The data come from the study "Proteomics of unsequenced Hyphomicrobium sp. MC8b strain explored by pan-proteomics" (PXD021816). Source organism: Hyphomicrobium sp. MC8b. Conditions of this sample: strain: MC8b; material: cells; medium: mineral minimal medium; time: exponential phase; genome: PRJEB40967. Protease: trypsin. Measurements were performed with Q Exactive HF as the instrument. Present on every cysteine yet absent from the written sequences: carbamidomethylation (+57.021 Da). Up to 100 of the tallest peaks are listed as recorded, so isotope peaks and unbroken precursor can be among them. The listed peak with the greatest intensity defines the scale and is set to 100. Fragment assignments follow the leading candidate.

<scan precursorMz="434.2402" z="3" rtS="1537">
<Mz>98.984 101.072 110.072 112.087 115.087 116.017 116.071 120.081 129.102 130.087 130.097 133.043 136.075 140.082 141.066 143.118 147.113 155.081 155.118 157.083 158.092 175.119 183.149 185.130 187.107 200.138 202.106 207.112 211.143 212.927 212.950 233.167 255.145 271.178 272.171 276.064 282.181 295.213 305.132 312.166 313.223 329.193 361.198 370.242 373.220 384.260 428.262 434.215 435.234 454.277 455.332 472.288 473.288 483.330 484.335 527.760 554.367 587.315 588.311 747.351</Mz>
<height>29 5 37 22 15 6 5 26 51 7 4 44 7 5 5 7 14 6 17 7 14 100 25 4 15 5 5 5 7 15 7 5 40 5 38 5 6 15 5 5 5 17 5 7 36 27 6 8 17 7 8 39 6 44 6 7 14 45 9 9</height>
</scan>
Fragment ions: 175.119 -> y1, 272.171 -> y2, 373.220 -> y3, 472.288 -> y4, 587.315 -> y5, 747.351 -> y6, 200.138 -> b2, 313.223 -> b3, 384.260 -> b4, 483.330 -> b5, 554.367 -> b6, 158.092 -> y1-NH3, 255.145 -> y2-NH3, 454.277 -> y4-H2O, 295.213 -> b3-H2O, 455.332 -> a5, 185.130 -> int(AI), 276.064 -> int(CD), 112.087 -> imm(R-NH3), 133.043 -> imm(C(cam)), 473.288 -> y4 iso1, 484.335 -> b5 iso1
Candidate: KAIAVACDVTPR (prob. 0.50) / KALAVACDVTPR (prob. 0.50)
Observed mass: 1299.699 Da